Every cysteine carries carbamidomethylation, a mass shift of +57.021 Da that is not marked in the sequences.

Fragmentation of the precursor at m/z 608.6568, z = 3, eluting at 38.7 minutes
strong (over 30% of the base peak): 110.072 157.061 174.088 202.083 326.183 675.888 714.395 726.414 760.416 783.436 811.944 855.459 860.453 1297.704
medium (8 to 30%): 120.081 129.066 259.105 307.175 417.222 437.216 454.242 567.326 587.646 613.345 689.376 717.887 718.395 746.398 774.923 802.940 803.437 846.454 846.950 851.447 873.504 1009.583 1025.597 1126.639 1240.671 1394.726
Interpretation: NSGNTGQRPVVFLQHGL - 0.99
Modifications: none
Elemental formula: C79H126N26O24
Theoretical neutral mass: 1822.9438 Da
Mass error: +2.6 ppm
Cleavages seen: 10 of 16
Protein: Gastric triacylglycerol lipase (LIPF, P07098)
Species: Homo sapiens
Observed mass: 1822.949 Da
Stretches of unproven order: G6-R8, P9-V11, H15-L17
Explained peaks: 811.94 y15^2; 326.18 y3; 202.08 b2; 174.09 a2; 675.89 y12^2; 110.07 imm(H); 726.41 y13^2; 714.40 y6; 855.46 y16^2; 783.44 y14^2; 120.08 imm(F); 803.44 y15-NH3^2; 567.33 y5; 454.24 y4; 846.95 y16-NH3^2; 437.22 y4-NH3; 259.11 b3; 1009.58 y9; 846.45 y16-H2O^2; 774.92 y14-NH3^2; 802.94 y15-H2O^2

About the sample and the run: The biological material was derived from Homo sapiens. Precursors were fragmented using HCD.